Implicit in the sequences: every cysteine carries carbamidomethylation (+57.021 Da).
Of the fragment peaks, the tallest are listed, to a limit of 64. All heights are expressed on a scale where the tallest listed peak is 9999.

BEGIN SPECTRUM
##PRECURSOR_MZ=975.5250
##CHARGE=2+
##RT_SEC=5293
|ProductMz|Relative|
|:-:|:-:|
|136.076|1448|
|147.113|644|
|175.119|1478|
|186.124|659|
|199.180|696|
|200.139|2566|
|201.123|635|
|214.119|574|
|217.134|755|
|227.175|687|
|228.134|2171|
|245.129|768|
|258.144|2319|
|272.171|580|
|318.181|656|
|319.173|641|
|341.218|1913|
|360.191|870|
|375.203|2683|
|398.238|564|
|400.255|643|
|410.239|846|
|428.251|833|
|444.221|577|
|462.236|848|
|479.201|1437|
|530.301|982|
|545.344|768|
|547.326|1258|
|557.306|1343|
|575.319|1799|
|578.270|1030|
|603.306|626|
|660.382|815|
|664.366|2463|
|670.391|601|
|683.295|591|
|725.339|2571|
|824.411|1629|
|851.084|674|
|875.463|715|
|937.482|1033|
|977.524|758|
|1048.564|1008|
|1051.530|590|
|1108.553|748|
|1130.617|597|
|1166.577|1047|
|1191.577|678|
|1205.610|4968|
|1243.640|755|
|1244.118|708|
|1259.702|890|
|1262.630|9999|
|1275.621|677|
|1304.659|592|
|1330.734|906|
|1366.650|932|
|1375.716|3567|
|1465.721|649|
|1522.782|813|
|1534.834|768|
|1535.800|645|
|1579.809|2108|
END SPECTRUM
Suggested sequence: SGLLGFLGPGNLVFVCGSR
Confidence: very likely
Chemical formula: C88H140N24O24S; Cleavages seen: 15 of 18; Neutral mass: 1949.035 Da
Matched peaks:
175.12	y1
199.18	LL-28 internal
200.14	NL-28 internal
227.18	LL internal
228.13	NL internal
258.14	b3
318.18	LGF internal
319.17	y3
341.22	GLLG internal
375.20	GFLG internal
400.26	a5
410.24	b5-18
428.25	b5
479.20	y4
547.33	a6
557.31	b6-18
575.32	b6
578.27	y5
603.31	y11^2
670.39	b7-18
725.34	y6
824.41	y7
937.48	y8
1051.53	y9
1108.55	y10
1205.61	y11
1262.63	y12
1375.72	y13
1522.78	y14
1579.81	y15

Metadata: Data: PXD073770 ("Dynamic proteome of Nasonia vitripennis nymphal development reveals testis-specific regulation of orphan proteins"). The sample comes from Nasonia vitripennis. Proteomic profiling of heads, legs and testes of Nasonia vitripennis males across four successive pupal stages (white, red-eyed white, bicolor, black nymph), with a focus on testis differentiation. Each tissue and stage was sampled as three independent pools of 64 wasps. The digesting enzyme was trypsin. MS used: Q Exactive HF.